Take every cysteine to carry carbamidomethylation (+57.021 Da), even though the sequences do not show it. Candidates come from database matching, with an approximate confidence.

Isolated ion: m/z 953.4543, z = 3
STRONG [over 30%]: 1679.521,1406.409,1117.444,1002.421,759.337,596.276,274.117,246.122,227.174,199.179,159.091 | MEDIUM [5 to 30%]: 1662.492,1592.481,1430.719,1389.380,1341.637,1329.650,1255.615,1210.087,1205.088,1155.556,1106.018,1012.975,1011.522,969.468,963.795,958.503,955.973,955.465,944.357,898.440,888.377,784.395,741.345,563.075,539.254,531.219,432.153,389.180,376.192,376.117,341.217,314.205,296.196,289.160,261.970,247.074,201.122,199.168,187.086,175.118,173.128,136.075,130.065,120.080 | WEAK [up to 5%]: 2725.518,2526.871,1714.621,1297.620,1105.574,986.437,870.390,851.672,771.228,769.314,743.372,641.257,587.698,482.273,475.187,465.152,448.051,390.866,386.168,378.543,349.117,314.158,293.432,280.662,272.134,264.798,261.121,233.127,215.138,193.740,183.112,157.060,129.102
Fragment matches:
120.080 → F immonium
136.075 → Y immonium
159.091 → W immonium
175.118 → y1
349.117 → b3
386.168 → b4-CH4SO
432.153 → b4-H2O
531.219 → b5-H2O
784.395 → y6
898.440 → y7
955.465 → y17++
955.973 → y17++ 13C
1011.522 → y8
1012.975 → y18++
1106.018 → y19++
1155.556 → y20++
1205.088 → y21++
1255.615 → y22++
1341.637 → y12
Best candidate: NSM(ox)TVVWDRPTVDGGSEINGYFLER [highly likely, 90%]
Mods: oxidation on M3 | Theoretical neutral mass: 2857.3341 Da | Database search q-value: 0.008 | Protein match: Titin (Ttn, A2ASS6) | Location: 28869-28893 | Taxon: Mus musculus | Measured neutral mass: 2857.341 Da | Residues the ladder does not order: N1-M3, R9-D13, G14-E17, G20-E24
Probable second peptide in the scan: MDEVTADSVTLSWEPPK, 2+, precursor 952.95. Ions: b2 247.074, y3 341.217, b3 376.117, b4 475.187, y6 743.372, y13 1430.719

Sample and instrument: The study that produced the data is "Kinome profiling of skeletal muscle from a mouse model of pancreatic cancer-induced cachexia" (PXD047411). Sample origin: Mus musculus. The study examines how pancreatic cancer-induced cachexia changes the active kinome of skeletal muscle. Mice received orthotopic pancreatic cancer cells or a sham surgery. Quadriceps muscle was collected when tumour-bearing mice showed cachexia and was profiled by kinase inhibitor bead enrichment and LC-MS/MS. Proteolytic enzyme: trypsin. Precursors were fragmented using HCD; instrument: Q Exactive HF.